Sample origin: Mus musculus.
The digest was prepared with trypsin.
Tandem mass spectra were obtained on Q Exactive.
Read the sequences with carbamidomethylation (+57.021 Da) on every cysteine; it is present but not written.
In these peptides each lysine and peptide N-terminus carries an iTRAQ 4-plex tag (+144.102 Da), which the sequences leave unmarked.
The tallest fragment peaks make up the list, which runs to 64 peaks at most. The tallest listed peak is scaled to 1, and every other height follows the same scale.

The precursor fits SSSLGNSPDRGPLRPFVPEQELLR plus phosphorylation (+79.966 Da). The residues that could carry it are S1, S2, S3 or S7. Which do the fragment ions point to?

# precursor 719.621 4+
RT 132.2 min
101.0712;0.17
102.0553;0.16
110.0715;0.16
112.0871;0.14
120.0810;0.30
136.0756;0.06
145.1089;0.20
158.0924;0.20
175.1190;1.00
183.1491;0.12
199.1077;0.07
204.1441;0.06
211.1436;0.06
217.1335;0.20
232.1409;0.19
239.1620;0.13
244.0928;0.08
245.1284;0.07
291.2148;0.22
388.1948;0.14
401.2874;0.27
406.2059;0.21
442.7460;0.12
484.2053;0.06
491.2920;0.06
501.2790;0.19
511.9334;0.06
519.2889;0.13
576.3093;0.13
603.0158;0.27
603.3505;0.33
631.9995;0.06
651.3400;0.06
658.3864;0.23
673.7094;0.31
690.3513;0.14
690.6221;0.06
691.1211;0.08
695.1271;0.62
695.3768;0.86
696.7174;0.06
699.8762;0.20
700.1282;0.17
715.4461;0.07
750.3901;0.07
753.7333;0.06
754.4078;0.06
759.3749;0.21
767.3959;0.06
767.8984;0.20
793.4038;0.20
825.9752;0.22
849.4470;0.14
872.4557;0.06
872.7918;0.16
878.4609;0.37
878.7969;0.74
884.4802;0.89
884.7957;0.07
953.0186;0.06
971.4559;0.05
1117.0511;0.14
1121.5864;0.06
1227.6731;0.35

So it is S7: SSSLGNS[+79.9663]PDRGPLRPFVPEQELLR. Ion(s) b3 at 406.2059, b4 at 519.2889 and b6 at 690.3513: match for S7, no match for S3. When tested against b3 at 406.2059, b4 at 519.2889 and b6 at 690.3513, the placement at S7 holds and the placement at S2 does not. There is a fit between b1 at 232.1409, b3 at 406.2059 and b6 at 690.3513 and S7, and none between b1 at 232.1409, b3 at 406.2059 and b6 at 690.3513 and S1.

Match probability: 0.99
Fragment assignments: 175.12: y1; 884.48: y7; 695.38: prec-H3PO4(4+) M+1; 695.13: prec-H3PO4(4+); 1227.67: y10; 603.35: y15(3+) M+1; 673.71: y17(3+); 120.08: imm F; 401.29: y3; 603.02: y15(3+); 658.39: y5; 825.98: y14(2+); 759.37: b7-H3PO4; 406.21: b3; 217.13: PF-CO internal; 158.09: y1-NH3; 145.11: cleaved tag; 232.14: b1; 501.28: b4-H2O; 101.07: imm Q; 102.06: imm E; 112.09: imm R-NH3; 388.19: b3-H2O; 690.35: b6; 519.29: b4; 576.31: b5; 183.15: PL-CO internal; 442.75: y7(2+); 245.13: PF internal; 767.40: y19(3+); 204.14: a1; 953.02: y16-NH3(2+); 491.29: a4; 484.21: PEQE internal; 211.14: PL internal; 971.46: b9-H3PO4